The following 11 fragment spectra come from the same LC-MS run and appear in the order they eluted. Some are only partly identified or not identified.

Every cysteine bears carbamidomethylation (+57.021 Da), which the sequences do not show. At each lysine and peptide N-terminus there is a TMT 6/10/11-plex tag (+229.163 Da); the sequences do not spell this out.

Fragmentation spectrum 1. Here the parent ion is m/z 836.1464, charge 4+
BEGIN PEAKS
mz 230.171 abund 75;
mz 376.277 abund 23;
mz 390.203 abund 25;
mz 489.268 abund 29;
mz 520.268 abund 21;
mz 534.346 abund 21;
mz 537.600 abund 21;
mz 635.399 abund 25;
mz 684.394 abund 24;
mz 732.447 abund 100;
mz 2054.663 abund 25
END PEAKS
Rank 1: CVPQDNRS(ph)PHRSPVQSAESS(ph)PTASK at M+1
How sure: speculative
Lower-ranked matches: CVPQDNRSPHRS(ph)PVQSAESS(ph)PTASK at M+1, speculative; CVPQDNRS(ph)PHRS(ph)PVQSAESSPTASK at M+1, speculative; CVPQDNRSPHRSPVQS(ph)AESS(ph)PTASK at M+1, speculative
Explained peaks (best match): 230.171 [cleaved tag] | 376.277 [y1] | 390.203 [b1] | 489.268 [b2] | 534.346 [y3] | 635.399 [y4] | 732.447 [y5]

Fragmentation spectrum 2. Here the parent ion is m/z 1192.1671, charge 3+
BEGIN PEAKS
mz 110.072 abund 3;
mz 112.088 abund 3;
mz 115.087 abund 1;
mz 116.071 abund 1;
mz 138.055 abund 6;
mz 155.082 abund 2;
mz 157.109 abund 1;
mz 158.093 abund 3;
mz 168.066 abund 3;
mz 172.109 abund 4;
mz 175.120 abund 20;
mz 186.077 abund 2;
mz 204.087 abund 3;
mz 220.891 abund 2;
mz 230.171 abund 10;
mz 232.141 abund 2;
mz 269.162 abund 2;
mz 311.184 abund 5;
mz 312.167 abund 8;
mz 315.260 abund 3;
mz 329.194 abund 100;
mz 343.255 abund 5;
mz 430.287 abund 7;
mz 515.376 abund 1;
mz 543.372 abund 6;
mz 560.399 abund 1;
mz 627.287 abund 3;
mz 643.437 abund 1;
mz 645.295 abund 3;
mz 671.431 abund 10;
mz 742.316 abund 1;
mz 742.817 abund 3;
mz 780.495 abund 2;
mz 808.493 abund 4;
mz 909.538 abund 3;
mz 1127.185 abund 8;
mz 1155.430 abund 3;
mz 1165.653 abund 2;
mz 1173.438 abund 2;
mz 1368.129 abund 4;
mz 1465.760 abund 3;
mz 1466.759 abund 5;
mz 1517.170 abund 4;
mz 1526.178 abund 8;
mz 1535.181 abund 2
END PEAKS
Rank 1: LSLQHTQQNADGQEDGESERNS(ph)DGS(ph)GDPGR at M+1
How sure: speculative
Lower-ranked matches: LSLQHTQQNADGQEDGES(ph)ERNS(ph)DGSGDPGR at M+1, speculative; LSLQHTQQNADGQEDGES(ph)ERNSDGS(ph)GDPGR at M+1, speculative
Explained peaks (best match): 110.072 [imm. H] | 112.088 [imm. R-NH3] | 155.082 [internal PG] | 157.109 [y1-H2O] | 158.093 [y1-NH3] | 175.120 [y1] | 230.171 [cleaved tag] | 232.141 [y2] | 311.184 [y3-H2O] | 312.167 [y3-NH3] | 315.260 [a1] | 329.194 [y3] | 343.255 [b1] | 430.287 [b2] | 515.376 [a3] | 543.372 [b3] | 627.287 [y7-H3PO4] | 643.437 [a4] | 671.431 [b4] | 742.316 [y8-H3PO4] | 780.495 [a5] | 808.493 [b5] | 909.538 [b6] | 1165.653 [b8] | 1465.760 [b11] | 1466.759 [b11 13C]

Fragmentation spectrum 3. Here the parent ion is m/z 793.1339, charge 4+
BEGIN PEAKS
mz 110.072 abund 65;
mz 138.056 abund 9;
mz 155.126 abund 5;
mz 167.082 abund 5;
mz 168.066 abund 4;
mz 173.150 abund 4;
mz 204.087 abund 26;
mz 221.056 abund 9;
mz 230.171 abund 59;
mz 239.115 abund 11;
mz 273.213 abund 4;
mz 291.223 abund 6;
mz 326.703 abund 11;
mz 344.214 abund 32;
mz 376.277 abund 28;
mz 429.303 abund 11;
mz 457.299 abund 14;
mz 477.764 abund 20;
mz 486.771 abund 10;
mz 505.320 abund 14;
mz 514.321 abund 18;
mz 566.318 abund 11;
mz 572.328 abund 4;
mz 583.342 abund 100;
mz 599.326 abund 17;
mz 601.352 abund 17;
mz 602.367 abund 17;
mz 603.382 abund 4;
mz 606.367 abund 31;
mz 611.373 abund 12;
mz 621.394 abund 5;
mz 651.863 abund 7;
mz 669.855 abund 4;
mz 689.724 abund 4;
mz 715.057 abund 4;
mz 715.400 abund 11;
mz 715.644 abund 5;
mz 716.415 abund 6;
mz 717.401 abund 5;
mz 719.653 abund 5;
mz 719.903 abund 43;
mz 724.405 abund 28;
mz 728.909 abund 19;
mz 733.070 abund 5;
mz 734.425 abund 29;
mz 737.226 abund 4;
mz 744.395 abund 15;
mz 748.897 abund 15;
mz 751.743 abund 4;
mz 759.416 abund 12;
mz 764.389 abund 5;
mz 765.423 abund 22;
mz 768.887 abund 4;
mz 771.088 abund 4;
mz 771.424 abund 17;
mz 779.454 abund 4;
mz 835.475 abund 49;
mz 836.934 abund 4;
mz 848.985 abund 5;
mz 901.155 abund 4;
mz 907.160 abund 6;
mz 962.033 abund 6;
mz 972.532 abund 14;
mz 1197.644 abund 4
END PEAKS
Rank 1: NLGSPPKS(ph)PT(ph)HAS(ph)PQHTQTEK
How sure: fair
Lower-ranked matches: NLGS(ph)PPKS(ph)PTHAS(ph)PQHTQTEK, speculative
Explained peaks (best match): 110.072 [imm. H] | 230.171 [cleaved tag] | 239.115 [internal HT] | 344.214 [b1] | 376.277 [y1] | 429.303 [a2] | 457.299 [b2] | 477.764 [y6-H2O^2] | 486.771 [y6^2] | 505.320 [y2] | 514.321 [b3] | 583.342 [b4-H2O] | 599.326 [y8^2] | 601.352 [b4] | 606.367 [y3] | 611.373 [b8-H3PO4^2] | 716.415 [y4-H2O] | 717.401 [y4-NH3] | 734.425 [y4] | 835.475 [y5] | 972.532 [y6] | 1197.644 [y8]

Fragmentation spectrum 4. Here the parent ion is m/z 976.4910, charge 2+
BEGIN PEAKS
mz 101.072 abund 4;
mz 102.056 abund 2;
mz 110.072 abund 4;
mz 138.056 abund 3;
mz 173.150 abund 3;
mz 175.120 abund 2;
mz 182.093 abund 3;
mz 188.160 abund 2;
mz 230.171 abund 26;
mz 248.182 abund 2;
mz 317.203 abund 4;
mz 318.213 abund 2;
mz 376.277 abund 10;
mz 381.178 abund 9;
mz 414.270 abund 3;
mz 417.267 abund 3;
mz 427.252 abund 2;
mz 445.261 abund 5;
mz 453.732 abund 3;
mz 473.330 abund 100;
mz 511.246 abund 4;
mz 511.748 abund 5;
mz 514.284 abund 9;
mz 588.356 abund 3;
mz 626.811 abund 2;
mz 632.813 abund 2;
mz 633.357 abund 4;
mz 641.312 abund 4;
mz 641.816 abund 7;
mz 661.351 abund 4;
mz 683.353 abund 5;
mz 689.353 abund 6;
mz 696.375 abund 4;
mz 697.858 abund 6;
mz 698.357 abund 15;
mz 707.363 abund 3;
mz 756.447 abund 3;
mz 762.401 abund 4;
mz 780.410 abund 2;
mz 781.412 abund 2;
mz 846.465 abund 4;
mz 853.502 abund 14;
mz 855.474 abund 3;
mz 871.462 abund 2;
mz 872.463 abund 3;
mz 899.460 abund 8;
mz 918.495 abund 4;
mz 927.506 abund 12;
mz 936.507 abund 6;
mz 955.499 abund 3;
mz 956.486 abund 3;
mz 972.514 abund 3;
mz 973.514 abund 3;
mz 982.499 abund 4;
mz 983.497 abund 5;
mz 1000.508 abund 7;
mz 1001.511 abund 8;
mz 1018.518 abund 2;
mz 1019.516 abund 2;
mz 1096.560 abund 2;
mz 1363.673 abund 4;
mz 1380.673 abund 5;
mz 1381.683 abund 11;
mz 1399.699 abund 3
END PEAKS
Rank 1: SQS(ph)FTHTPPADPK at M+1
How sure: fair
Lower-ranked matches: SQSFTHT(ph)PPADPK at M+1, speculative
Explained peaks (best match): 101.072 [imm. Q] | 110.072 [imm. H] | 230.171 [cleaved tag] | 317.203 [b1] | 376.277 [y1] | 381.178 [internal PPAD] | 417.267 [a2] | 427.252 [y6^2] | 445.261 [b2] | 473.330 [y2] | 514.284 [b3-H3PO4] | 588.356 [y3] | 661.351 [b4-H3PO4] | 756.447 [y5] | 762.401 [b5-H3PO4] | 853.502 [y6] | 899.460 [b6-H3PO4] | 1000.508 [b7-H3PO4] | 1001.511 [b7-H3PO4 13C] | 1380.673 [b11-H3PO4] | 1381.683 [b11-H3PO4 13C]

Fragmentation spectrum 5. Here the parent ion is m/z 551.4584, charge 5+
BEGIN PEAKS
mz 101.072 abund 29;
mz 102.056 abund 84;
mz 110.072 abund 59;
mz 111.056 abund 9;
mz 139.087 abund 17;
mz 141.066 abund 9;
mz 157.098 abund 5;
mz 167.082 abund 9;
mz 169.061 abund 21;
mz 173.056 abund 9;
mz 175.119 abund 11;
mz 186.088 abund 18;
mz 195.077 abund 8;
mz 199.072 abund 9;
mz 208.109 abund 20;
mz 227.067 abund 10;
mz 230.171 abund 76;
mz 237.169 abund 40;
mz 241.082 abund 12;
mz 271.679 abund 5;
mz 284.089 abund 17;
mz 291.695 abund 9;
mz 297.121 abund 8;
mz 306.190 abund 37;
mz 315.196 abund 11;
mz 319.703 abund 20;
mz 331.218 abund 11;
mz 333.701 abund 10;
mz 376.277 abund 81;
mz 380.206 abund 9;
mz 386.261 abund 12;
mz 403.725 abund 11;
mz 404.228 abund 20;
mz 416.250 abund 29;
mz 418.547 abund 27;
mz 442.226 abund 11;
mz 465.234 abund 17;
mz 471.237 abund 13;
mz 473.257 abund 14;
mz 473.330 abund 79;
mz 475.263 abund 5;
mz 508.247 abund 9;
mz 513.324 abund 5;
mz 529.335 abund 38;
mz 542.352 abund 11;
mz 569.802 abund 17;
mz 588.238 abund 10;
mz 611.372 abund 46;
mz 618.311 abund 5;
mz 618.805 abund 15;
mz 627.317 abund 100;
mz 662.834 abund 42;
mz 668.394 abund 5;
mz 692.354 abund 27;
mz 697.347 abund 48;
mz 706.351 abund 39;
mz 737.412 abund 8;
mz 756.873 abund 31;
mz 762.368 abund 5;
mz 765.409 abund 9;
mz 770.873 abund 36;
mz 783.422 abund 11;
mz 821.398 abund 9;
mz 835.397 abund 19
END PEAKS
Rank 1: WLHSGRGDDASEEGQNGSS(ph)PK at M+1
How sure: good
Explained peaks: 101.072 [imm. Q] | 102.056 [imm. E] | 110.072 [imm. H] | 173.056 [internal GD] | 186.088 [internal GQ] | 230.171 [cleaved tag] | 237.169 [y2^2] | 271.679 [y3-H3PO4^2] | 315.196 [y4-H3PO4^2] | 333.701 [b3^2] | 376.277 [y1] | 380.206 [b8^3] | 416.250 [b1] | 418.547 [b9^3] | 442.226 [b10^3] | 471.237 [b11^3] | 473.330 [y2] | 475.263 [b6-NH3^2] | 529.335 [b2] | 542.352 [y3-H3PO4] | 569.802 [b8^2] | 618.311 [b9-H2O^2] | 618.805 [b9-NH3^2] | 627.317 [b9^2] | 662.834 [b10^2] | 697.347 [b11-H2O^2] | 706.351 [b11^2] | 770.873 [b12^2] | 835.397 [b13^2]

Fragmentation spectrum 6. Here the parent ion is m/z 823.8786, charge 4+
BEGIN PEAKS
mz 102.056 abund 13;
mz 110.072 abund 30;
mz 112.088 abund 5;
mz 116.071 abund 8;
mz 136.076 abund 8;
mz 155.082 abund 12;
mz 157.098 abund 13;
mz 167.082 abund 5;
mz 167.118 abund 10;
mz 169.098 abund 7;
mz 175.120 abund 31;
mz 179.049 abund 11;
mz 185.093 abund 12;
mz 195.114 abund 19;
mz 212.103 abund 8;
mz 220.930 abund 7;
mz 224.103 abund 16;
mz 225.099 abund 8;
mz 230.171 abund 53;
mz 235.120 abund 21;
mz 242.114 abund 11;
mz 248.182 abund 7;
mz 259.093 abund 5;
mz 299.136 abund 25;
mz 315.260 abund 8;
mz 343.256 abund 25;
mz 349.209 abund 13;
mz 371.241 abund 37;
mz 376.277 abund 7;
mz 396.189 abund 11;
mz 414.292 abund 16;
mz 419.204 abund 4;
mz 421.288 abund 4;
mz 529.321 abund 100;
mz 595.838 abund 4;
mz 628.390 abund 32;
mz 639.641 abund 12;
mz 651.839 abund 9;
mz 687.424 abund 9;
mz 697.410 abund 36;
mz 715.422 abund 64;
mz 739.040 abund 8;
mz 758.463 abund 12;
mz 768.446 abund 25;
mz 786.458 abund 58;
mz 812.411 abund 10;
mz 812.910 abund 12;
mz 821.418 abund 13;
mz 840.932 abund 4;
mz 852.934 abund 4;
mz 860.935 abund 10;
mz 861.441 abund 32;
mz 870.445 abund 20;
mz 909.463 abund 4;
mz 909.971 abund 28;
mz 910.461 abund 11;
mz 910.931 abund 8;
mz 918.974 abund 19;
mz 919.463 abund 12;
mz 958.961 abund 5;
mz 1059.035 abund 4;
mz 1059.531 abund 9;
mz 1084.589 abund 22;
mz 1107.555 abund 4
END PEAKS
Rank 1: LADVSAPSGGPPPPHS(ph)PYSGPPS(ph)RGS(ph)PVR
How sure: speculative
Lower-ranked matches: LADVSAPSGGPPPPHS(ph)PY(ph)SGPPSRGS(ph)PVR, speculative; LADVSAPSGGPPPPHS(ph)PYS(ph)GPPSRGS(ph)PVR, speculative; LADVSAPSGGPPPPHSPY(ph)SGPPS(ph)RGS(ph)PVR, speculative
Explained peaks (best match): 110.072 [imm. H] | 112.088 [imm. R-NH3] | 136.076 [imm. Y] | 155.082 [internal GP] | 157.098 [internal PS-CO] | 167.082 [internal PS-H2O] | 167.118 [internal PP-CO] | 169.098 [internal AP] | 175.120 [y1] | 185.093 [internal PS] | 195.114 [internal PP] | 212.103 [internal GGP] | 224.103 [internal PSG-H2O] | 230.171 [cleaved tag] | 235.120 [internal PH] | 242.114 [internal PSG] | 299.136 [internal PSGG] | 315.260 [a1] | 343.256 [b1] | 371.241 [y3] | 396.189 [internal PSGGP] | 414.292 [b2] | 529.321 [b3] | 628.390 [b4] | 687.424 [a5] | 697.410 [b5-H2O] | 715.422 [b5] | 758.463 [a6] | 768.446 [b6-H2O] | 786.458 [b6] | 1084.589 [b10]

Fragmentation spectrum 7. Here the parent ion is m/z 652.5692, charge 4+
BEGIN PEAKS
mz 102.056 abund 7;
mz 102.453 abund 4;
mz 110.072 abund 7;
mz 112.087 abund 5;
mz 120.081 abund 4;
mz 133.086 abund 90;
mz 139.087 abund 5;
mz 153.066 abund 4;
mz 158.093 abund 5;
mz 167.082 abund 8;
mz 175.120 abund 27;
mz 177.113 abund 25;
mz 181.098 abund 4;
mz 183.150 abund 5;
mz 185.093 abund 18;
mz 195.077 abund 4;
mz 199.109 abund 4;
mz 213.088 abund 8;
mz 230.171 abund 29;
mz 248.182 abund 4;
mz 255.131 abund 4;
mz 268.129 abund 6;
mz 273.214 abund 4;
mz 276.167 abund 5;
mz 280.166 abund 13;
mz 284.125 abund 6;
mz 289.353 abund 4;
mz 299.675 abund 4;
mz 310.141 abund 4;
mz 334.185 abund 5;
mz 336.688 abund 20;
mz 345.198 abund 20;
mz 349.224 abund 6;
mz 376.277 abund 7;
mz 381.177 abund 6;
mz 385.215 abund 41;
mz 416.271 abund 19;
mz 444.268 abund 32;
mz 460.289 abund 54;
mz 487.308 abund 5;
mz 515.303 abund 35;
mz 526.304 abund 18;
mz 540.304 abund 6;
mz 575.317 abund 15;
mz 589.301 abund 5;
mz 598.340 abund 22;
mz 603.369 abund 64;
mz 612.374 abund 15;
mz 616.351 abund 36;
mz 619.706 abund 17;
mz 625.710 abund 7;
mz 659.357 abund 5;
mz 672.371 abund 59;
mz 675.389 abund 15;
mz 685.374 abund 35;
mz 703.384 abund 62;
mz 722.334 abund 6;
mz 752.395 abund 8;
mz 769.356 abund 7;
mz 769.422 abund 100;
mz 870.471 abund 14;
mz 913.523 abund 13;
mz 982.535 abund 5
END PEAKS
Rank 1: DVATSPIS(ph)PTENNTTPPDALTR at M+1
How sure: tentative
Lower-ranked matches: DVATSPIS(ph)PTEN(deam)NTTPPDALTR, speculative; DVATSPIS(ph)PTENN(deam)TTPPDALTR, speculative
Explained peaks (best match): 102.056 [imm. E] | 112.087 [imm. R-NH3] | 158.093 [y1-NH3] | 167.082 [internal SP-H2O] | 175.120 [y1] | 181.098 [internal PT-H2O] | 185.093 [internal SP] | 199.109 [internal PT] | 213.088 [internal PD] | 230.171 [cleaved tag] | 276.167 [y2] | 284.125 [internal PDA] | 310.141 [internal PPD] | 336.688 [y6^2] | 345.198 [b1] | 381.177 [internal PPDA] | 385.215 [y7^2] | 416.271 [a2] | 444.268 [b2] | 460.289 [y4] | 487.308 [a3] | 515.303 [b3] | 575.317 [y5] | 598.340 [b4-H2O] | 616.351 [b4] | 672.371 [y6] | 675.389 [a5] | 685.374 [b5-H2O] | 703.384 [b5] | 752.395 [y7-NH3] | 769.422 [y7] | 870.471 [y8] | 913.523 [b7]

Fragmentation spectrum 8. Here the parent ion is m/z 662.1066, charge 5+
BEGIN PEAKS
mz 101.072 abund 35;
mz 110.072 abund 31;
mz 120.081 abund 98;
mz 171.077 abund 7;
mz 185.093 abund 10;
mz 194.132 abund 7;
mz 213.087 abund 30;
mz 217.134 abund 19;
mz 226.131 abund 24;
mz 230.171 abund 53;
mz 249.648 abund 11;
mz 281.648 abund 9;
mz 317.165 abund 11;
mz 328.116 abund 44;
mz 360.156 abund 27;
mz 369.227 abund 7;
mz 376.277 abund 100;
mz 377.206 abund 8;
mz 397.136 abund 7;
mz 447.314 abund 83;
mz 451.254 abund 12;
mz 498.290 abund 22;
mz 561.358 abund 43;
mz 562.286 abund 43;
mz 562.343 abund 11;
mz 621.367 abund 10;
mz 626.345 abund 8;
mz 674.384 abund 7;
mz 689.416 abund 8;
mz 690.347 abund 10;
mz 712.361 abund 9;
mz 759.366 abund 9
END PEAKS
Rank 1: M(ox)GQAGS(ph)TISNSHAQPFDFPDDSQNAK at M+2
How sure: speculative
Lower-ranked matches: M(ox)GQAGS(ph)TISN(deam)SHAQPFDFPDDSQNAK at M+1, speculative; M(ox)GQAGST(ph)ISNSHAQPFDFPDDSQNAK at M+2, speculative; M(ox)GQAGSTISNS(ph)HAQPFDFPDDSQNAK at M+2, speculative
Explained peaks (best match): 101.072 [imm. Q] | 110.072 [imm. H] | 120.081 [imm. F] | 185.093 [internal PD-CO] | 213.087 [internal PD] | 230.171 [cleaved tag] | 328.116 [internal PDD] | 360.156 [internal PFD] | 376.277 [y1] | 377.206 [b1] | 447.314 [y2] | 498.290 [b3-CH4SO] | 561.358 [y3] | 562.286 [b3] | 626.345 [b5-CH4SO] | 689.416 [y4] | 690.347 [b5] | 759.366 [b6-H3PO4]

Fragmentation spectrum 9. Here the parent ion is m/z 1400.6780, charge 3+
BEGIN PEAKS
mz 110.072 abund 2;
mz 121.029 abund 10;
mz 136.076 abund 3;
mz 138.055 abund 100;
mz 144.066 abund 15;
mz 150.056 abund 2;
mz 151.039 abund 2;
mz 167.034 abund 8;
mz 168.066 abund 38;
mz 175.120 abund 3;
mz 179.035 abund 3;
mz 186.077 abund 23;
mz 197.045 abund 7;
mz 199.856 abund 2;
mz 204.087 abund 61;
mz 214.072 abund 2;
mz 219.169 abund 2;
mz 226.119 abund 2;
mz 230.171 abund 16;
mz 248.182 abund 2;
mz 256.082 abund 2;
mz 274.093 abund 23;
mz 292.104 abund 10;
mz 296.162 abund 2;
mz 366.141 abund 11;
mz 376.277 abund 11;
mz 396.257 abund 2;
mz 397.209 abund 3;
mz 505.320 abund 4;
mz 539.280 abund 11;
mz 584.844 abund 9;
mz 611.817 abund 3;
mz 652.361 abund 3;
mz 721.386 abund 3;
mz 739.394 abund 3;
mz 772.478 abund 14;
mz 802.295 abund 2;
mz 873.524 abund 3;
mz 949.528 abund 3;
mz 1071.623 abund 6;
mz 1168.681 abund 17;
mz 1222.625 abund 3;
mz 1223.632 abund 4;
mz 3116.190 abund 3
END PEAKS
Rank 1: GHDLSPLASDILTNTSGS(ph)M(ox)DEGDDYLPPTTPAVEK at M+2
How sure: speculative
Lower-ranked matches: GHDLSPLASDILTNTS(ph)GSM(ox)DEGDDYLPPTTPAVEK at M+2, speculative; GHDLSPLASDILTNT(ph)SGSM(ox)DEGDDYLPPTTPAVEK at M+2, speculative; GHDLSPLASDILT(ph)NTSGSM(ox)DEGDDYLPPTTPAVEK at M+2, speculative
Explained peaks (best match): 110.072 [imm. H] | 136.076 [imm. Y] | 230.171 [cleaved tag] | 296.162 [internal PPT] | 376.277 [y1] | 396.257 [a2] | 397.209 [internal PPTT] | 505.320 [y2] | 539.280 [b3] | 584.844 [y9^2] | 611.817 [b10^2] | 652.361 [b4] | 721.386 [b5-H2O] | 739.394 [b5] | 772.478 [y5] | 873.524 [y6] | 949.528 [b7] | 1071.623 [y8] | 1168.681 [y9] | 1222.625 [b10] | 1223.632 [b10 13C]

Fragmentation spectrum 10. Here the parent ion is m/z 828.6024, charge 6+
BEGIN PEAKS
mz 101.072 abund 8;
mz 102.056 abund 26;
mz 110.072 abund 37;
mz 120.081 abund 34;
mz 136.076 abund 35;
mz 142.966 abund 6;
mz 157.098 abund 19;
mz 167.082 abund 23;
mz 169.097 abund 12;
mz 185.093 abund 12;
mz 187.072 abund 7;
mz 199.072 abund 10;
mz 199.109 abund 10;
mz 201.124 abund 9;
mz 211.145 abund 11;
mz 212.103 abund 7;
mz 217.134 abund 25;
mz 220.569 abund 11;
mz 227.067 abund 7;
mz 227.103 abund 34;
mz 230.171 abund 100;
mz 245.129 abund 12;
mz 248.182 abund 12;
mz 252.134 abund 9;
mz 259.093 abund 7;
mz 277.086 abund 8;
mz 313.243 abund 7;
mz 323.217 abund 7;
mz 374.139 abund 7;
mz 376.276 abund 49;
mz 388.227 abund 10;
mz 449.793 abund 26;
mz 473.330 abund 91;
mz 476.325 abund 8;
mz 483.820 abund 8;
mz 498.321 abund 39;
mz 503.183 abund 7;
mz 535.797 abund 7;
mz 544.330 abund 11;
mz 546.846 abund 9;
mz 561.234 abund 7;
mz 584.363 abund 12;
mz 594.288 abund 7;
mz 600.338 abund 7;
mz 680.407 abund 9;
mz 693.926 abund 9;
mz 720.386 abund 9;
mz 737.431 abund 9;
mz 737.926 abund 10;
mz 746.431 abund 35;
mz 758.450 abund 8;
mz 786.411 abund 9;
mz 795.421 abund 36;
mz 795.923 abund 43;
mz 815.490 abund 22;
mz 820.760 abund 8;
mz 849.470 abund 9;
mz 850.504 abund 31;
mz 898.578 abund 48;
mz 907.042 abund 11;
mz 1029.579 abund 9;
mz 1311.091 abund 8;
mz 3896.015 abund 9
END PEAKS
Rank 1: KLES(ph)PPPSTNPFLEDETTPEM(ox)EELALEKGELEQPK at M+1
How sure: good
Explained peaks: 101.072 [imm. Q] | 102.056 [imm. E] | 120.081 [imm. F] | 157.098 [internal PS-CO] | 167.082 [internal PS-H2O] | 185.093 [internal PS] | 187.072 [internal GE] | 199.109 [internal TP] | 212.103 [internal NP] | 217.134 [internal PF-CO] | 227.103 [internal PE] | 230.171 [cleaved tag] | 245.129 [internal PF] | 259.093 [internal EE] | 277.086 [internal EM(ox)] | 374.139 [internal PEM(ox)] | 376.276 [y1] | 449.793 [b4-H3PO4^2] | 473.330 [y2] | 498.321 [b5-H3PO4^2] | 503.183 [internal PEM(ox)E] | 544.330 [internal EKG] | 546.846 [b6-H3PO4^2] | 584.363 [y3-NH3] | 594.288 [internal PPPSTN] | 693.926 [y8^2] | 746.431 [b10-H3PO4^2] | 758.450 [y9^2] | 786.411 [b10-H2O^2] | 795.421 [b10^2] | 795.923 [b10^2 13C] | 850.504 [y11^2] | 898.578 [b4-H3PO4] | 907.042 [y12^2] | 1029.579 [y7] | 3896.015 [b29-H3PO4]

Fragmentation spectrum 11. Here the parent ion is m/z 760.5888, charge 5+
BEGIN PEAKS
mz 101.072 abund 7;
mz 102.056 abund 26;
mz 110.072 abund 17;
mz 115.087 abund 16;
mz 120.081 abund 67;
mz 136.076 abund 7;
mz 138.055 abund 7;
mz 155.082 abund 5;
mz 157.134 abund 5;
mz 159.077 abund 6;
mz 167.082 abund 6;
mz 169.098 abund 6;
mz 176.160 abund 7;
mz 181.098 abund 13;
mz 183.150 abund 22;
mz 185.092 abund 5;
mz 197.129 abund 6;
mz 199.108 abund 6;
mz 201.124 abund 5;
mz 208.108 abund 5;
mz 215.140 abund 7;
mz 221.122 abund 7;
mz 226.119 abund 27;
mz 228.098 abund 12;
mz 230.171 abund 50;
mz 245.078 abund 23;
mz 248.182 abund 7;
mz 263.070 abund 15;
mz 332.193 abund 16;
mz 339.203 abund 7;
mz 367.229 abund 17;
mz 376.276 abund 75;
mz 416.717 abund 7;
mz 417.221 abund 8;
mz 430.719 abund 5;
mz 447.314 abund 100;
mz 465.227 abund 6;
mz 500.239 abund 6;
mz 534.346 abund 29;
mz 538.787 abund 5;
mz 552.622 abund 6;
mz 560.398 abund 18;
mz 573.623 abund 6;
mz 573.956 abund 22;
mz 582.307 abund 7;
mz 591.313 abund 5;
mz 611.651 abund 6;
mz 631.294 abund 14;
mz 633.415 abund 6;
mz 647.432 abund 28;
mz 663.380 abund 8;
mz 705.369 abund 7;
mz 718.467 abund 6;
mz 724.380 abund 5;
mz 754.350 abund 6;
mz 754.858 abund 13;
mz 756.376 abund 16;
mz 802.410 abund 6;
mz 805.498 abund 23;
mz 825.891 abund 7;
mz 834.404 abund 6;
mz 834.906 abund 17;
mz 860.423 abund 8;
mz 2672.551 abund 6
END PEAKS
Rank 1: HLS(ph)NVSSTGSIDM(ox)VDSPQLATLADEVSASLAK at M+1
How sure: good
Explained peaks: 101.072 [imm. Q] | 102.056 [imm. E] | 110.072 [imm. H] | 230.171 [cleaved tag] | 332.193 [b4-H3PO4^2] | 339.203 [internal PQL] | 367.229 [b1] | 376.276 [y1] | 430.719 [b5^2] | 447.314 [y2] | 465.227 [b6-H2O^2] | 560.398 [y3] | 591.313 [b10-H3PO4^2] | 631.294 [b10-H2O^2] | 647.432 [y4] | 663.380 [b4-H3PO4] | 705.369 [b12-H3PO4^2] | 718.467 [y5] | 754.350 [b12^2] | 754.858 [b12^2 13C] | 805.498 [y6] | 860.423 [b5]

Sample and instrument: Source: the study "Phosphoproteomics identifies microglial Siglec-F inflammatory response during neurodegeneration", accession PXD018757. Source organism: Mus musculus. Phosphoproteomics of mouse models of neurodegeneration (CK-p25, 5XFAD, Tau P301S) in hippocampus and cortex, compared with wild-type or control mice. TMT-multiplexed peptides were enriched for phosphotyrosine, MAPK/CDK substrate motifs or global phosphopeptides. Urea lysis, trypsin digestion, TMT 6/10-plex labelling, pTyr IP plus IMAC, pSer/pThr motif IP, high-pH fractionation, Fe-NTA; nanoLC-MS/MS on Q Exactive Plus/HF-X Orbitrap, HCD. Conditions of this sample: method: TMT labelled, phosphopeptide enrichment, LC-MS/MS. Digestion was done with trypsin. Fragmentation technique: HCD.